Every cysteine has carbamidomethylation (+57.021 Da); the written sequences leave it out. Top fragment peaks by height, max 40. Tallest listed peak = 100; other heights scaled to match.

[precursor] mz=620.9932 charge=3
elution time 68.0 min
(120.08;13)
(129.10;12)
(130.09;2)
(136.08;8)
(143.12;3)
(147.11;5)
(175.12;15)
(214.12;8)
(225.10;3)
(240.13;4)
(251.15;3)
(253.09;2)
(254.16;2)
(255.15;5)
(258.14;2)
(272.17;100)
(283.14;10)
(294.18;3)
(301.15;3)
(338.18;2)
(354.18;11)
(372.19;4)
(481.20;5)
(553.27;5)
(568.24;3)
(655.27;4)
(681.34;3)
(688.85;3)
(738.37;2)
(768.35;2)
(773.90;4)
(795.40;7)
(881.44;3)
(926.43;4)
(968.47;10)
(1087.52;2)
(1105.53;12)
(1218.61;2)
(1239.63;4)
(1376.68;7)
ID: [Carbamyl]-AVSAIHSLLSSHDLDPR 99%
Mods: carbamylation on the N-terminus | Chemical formula: C79H129N25O27 | Calculated mass: 1859.9490 Da | From protein: Dedicator of cytokinesis protein 8 (DOCK8, Q8NF50) | Organism: Homo sapiens | Order not fixed by the main ion series: A1-V2, S7-L9, S10-D13, L14-D15
Interpreted peaks: {"y1": 175.12, "y2": 272.17, "y8": 926.43, "y11": 1239.63, "y12": 1376.68, "y12++": 688.85, "b2": 214.12, "b3": 301.15, "b4": 372.19, "b13++": 681.34, "b15++": 795.40, "y2-H2O": 254.16, "y2-NH3": 255.15, "b3-H2O": 283.14, "b4-H2O": 354.18, "int HS": 225.10, "int VSA-H2O": 240.13, "int IH": 251.15, "int HD": 253.09, "int VSA": 258.14, "int IHS": 338.18, "int HDLD": 481.20}

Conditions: The sample analysed here came from Homo sapiens. Conditions of this sample: clinical group: histologically normal; time: adult; material: natural killer cells; extract: basic reversed-phase peptide fractionation; method: basic reversed-phase fractionation, LTQ Orbitrap Elite; fraction: 13. enzyme=trypsin. Fragmentation method: HCD.